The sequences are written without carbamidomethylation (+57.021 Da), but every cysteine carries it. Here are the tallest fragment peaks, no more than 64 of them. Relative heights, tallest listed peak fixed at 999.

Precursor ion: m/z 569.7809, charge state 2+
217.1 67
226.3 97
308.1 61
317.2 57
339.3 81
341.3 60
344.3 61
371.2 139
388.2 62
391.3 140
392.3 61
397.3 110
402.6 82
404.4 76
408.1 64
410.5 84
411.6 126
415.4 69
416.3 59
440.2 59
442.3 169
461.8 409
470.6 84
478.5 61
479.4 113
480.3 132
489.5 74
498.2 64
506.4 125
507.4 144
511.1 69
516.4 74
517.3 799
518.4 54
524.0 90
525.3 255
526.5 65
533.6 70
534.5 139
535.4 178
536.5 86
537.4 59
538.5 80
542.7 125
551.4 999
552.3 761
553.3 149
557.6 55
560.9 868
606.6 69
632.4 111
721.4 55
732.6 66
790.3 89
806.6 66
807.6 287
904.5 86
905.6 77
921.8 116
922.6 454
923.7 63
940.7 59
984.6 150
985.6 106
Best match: SEDSNVK[Label:13C(6)15N(2)]TDK[Label:13C(6)15N(2)]
Assignment confidence: 0.99
Mods: a heavy SILAC label on K7 and a heavy SILAC label on K10
Elemental formula: C32[13C]12H75N9[15N]4O21
Cleavages seen: 6 of 9
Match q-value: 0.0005
From protein: Uncharacterized protein (NWMN_0677, A0A0H3K7H0)
Location: 39-48
Residues the ladder does not order: S1-E2, S4-N5, T8-D9
Labelled peaks: b2 (217.1), y3 (371.2), a4 (391.3), y7^2 (404.4), y8^2 (461.8), y4-18 (489.5), y4 (507.4), prec-18^2 (560.9), y5 (606.6), b6 (632.4), y7 (807.6), y8 (922.6), y8 M+1 (923.7), b9 (984.6), b9 M+1 (985.6)

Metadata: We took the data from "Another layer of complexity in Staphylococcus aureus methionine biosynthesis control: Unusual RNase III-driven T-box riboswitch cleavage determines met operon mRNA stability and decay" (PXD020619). The sample under study is from Staphylococcus aureus subsp. aureus str. Newman. The digest was prepared with trypsin. Fragmentation mode: CID. Fragment tolerance: 0.5 m/z.